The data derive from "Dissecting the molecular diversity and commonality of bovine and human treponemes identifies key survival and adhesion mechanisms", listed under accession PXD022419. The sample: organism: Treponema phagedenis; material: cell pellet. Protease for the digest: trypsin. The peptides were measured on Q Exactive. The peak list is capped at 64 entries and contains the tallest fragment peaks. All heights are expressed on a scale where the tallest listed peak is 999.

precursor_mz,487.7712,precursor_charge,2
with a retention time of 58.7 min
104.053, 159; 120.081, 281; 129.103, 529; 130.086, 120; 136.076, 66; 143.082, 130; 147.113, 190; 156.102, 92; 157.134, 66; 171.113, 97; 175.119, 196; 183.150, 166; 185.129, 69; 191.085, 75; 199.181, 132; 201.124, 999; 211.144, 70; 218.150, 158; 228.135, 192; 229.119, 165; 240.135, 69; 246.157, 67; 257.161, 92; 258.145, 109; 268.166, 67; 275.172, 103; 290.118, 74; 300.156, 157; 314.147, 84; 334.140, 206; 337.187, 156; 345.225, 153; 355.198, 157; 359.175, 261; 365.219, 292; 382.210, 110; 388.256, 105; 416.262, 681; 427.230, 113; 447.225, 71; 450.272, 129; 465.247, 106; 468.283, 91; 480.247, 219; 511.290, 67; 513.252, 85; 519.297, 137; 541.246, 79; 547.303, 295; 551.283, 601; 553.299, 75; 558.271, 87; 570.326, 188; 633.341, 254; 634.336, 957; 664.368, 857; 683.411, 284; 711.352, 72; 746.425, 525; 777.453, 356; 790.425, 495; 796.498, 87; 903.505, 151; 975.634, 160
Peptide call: DILNMLQK - secure
Calculated monoisotopic mass: 973.5267 Da; Explained intensity: 28%; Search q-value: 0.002; From protein: YicC family protein (FUT82_03160, A0A0B7GYT1); Precursor neutral mass: 973.528 Da; Residues the ladder does not order: D1-I2
Ions assigned:
- M immonium, 104.053
- y1-H2O, 129.103
- y1-NH3, 130.086
- y1, 147.113
- a2, 201.124
- b2, 229.119
- y2-H2O, 257.161
- y2-NH3, 258.145
- y2, 275.172
- int LNM, 359.175
- y3, 388.256
- y4, 519.297
- y5, 633.341
- y6, 746.425
Probable co-eluting peptide: LGANAMLGVSMAVAR/3 at m/z 487.60, with b2 171.113, y1 175.119, y2 246.157, y3 345.225, y4 416.262, b5 427.230, y5 547.303, b6 558.271, y6 634.336, y8 790.425, y9 903.505